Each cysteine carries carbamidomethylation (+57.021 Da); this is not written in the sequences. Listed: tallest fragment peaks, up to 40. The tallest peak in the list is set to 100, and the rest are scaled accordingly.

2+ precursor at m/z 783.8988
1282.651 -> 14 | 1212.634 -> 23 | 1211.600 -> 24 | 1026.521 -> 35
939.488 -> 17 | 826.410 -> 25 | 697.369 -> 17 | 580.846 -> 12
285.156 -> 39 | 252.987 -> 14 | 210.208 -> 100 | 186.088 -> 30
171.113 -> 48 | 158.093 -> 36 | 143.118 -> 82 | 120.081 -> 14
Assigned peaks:
120.081,F immonium
143.118,a2
158.093,internal-NA-28
171.113,b2
186.088,internal-NA
285.156,b3
697.369,y5
826.410,y6
939.488,y7
1026.521,y8
1211.600,y10
1282.651,y11
First choice: AVNAGQSIEFFRVE
Confidence: 99%
Other candidates: none in contention
Modified residues: none; Formula: C70H107N19O22; Error: -0.5 ppm; From protein: Histone-like nucleoid-structuring protein (H16_B1649, Q0K0P0); Measured neutral mass: 1565.783 Da; Residues whose order the peaks leave open: A1-V2, G5-Q6, F10-E14

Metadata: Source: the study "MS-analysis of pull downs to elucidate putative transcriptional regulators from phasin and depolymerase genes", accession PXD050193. The origin of the sample is Cupriavidus necator H16. Biotinylated promoter DNA on streptavidin magnetic beads pulled down proteins from French-press lysates. Eluates were separated by SDS-PAGE, then in-gel reduced, alkylated and trypsin-digested, and desalted on C18 StageTips. Analysis used a 50 cm C18 nanoLC column on a Q Exactive HF, DDA top10 HCD. The proteins were cleaved with trypsin. These spectra were measured on Q Exactive HF. Charge deconvolution was applied to those fragments whose charge was readable.